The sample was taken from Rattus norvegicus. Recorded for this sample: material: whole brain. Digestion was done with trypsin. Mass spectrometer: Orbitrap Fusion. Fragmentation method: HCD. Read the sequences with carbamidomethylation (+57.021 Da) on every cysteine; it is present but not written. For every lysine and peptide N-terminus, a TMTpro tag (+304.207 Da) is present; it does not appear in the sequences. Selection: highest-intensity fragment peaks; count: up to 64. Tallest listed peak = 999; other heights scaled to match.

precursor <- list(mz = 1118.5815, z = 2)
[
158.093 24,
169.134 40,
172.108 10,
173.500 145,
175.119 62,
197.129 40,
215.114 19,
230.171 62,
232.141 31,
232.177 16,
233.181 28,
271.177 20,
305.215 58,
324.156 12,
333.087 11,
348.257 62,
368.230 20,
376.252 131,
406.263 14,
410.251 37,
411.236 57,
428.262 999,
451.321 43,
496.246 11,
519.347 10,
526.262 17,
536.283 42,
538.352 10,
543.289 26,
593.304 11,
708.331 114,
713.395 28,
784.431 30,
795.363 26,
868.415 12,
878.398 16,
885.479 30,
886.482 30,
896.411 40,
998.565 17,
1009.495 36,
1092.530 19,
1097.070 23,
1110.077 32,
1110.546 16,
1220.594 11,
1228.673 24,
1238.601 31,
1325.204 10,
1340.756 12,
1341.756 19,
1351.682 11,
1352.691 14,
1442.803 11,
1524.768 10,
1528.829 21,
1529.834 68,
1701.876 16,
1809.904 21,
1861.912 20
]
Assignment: ACGDSTLTQITAGLDPVGR (99%)
Mods: only the fixed ones; Mass error: -0.2 ppm; Share of listed intensity explained: 79%; Backbone bonds with an ion: 16 of 18; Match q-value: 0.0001; Protein match: Guanine nucleotide-binding protein G(I)/G(S)/G(T) subunit beta-2 (Gnb2, P54313); Taxon: Rattus norvegicus; Neutral mass: 2235.148 Da; Residues the ladder does not order: G13-L14, P16-V17
Fragment annotation:
- y1-NH3, 158.09
- int PV-CO, 169.13
- y1, 175.12
- int PV, 197.13
- y2-NH3, 215.11
- y2, 232.14
- cleaved tag, 305.22
- int CGD, 333.09
- a1, 348.26
- b1, 376.25
- y4-H2O, 410.25
- y4-NH3, 411.24
- y4, 428.26
- y5-NH3, 526.26
- b2, 536.28
- y5, 543.29
- b3, 593.30
- b4, 708.33
- y7, 713.40
- y8, 784.43
- b5, 795.36
- a6, 868.42
- b6-H2O, 878.40
- y9, 885.48
- y9 iso1, 886.48
- b6, 896.41
- y10, 998.57
- b7, 1009.50
- b8-H2O, 1092.53
- precursor-NH3++, 1110.08
- b8, 1110.55
- b9-H2O, 1220.59
- b9, 1238.60
- y13, 1340.76
- y13 iso1, 1341.76
- b10, 1351.68
- b10 iso1, 1352.69
- y15, 1528.83